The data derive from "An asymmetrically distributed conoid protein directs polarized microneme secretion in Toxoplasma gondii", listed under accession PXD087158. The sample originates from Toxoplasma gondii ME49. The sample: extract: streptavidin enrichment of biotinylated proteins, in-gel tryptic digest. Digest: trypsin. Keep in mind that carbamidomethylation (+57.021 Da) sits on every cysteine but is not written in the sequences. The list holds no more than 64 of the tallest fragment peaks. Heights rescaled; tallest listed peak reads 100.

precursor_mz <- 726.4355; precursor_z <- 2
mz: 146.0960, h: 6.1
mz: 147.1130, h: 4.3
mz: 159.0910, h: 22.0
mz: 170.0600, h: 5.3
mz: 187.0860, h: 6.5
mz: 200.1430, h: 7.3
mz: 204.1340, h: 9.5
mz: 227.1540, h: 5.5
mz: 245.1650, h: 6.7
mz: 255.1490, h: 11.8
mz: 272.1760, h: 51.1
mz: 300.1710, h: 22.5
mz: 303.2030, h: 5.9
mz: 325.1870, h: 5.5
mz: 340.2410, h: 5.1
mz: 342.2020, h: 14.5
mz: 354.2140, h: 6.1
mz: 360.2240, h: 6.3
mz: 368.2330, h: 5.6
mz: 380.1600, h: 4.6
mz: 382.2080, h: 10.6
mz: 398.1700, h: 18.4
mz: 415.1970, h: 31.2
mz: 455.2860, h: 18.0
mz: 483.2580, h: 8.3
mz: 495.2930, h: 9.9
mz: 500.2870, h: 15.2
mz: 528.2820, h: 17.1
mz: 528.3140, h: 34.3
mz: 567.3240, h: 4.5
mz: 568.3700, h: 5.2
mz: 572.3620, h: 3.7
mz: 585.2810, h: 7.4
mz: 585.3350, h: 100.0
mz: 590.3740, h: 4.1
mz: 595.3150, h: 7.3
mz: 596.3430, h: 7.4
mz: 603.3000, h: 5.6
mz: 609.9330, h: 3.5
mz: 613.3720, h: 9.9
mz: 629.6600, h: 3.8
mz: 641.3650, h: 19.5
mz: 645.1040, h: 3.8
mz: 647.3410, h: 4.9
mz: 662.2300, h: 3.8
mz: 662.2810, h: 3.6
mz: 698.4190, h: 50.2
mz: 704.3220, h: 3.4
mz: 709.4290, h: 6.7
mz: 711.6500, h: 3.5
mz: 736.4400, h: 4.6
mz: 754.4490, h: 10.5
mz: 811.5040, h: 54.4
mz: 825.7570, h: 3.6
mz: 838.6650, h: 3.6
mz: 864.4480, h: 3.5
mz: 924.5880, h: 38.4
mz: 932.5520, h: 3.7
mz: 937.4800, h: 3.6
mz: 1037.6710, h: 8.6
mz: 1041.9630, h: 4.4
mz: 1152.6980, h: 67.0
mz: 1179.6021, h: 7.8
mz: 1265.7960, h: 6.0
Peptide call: WIDLLLLGPAGVGK
Conf.: 0.99
Modified residues: none | Elemental formula: C70H114N16O17 | Explained intensity: 74% | Cleavages seen: 11 of 13 | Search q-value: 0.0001 | Source protein: Myosin F (TGME49_278870, A0A125YRU2) | Location: 1251-1264 | Neutral mass: 1450.856 Da | Stretches of unproven order: W1-I2, P9-A10
Annotated peaks:
147.1130 → y1
159.0910 → Imm-W
204.1340 → y2
272.1760 → a2
300.1710 → b2
303.2030 → y3
325.1870 → int PAGV
342.2020 → int IDL
360.2240 → y4
382.2080 → int PAGVG
415.1970 → b3
455.2860 → int IDLL
500.2870 → a4
528.2820 → b4
528.3140 → y6
585.3350 → y7
613.3720 → a5
641.3650 → b5
698.4190 → y8
736.4400 → b6-H2O
754.4490 → b6
811.5040 → y9
924.5880 → y10
1037.6710 → y11
1152.6980 → y12